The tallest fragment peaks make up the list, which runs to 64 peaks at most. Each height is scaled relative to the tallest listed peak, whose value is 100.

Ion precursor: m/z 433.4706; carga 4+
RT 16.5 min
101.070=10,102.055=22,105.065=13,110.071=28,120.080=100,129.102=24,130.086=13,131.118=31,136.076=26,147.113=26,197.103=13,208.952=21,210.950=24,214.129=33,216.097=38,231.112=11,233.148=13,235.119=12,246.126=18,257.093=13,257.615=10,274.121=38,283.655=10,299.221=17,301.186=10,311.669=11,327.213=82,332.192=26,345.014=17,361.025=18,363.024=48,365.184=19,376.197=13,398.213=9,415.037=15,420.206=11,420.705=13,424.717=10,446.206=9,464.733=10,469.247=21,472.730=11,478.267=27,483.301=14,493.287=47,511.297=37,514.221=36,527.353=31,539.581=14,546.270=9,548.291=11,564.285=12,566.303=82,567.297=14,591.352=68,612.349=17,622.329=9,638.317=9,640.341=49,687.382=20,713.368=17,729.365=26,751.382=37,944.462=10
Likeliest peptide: no confident match
Observed mass: 1729.853 Da

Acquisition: This sample is of Homo sapiens origin. Hypotonic sperm lysis, reduction/alkylation, HCl acid extraction and TCA precipitation of protamines; SDS-PAGE protamine 1/2 bands digested with trypsin, chymotrypsin or elastase; nanoLC C18 30 min gradient, Orbitrap Fusion Lumos data-dependent MS/MS. Sample details: material: sperm; extract: acid-extracted protamines, gel bands of protamine 1 and 2. The peptides result from digestion with trypsin. Which instrument? Orbitrap Fusion Lumos.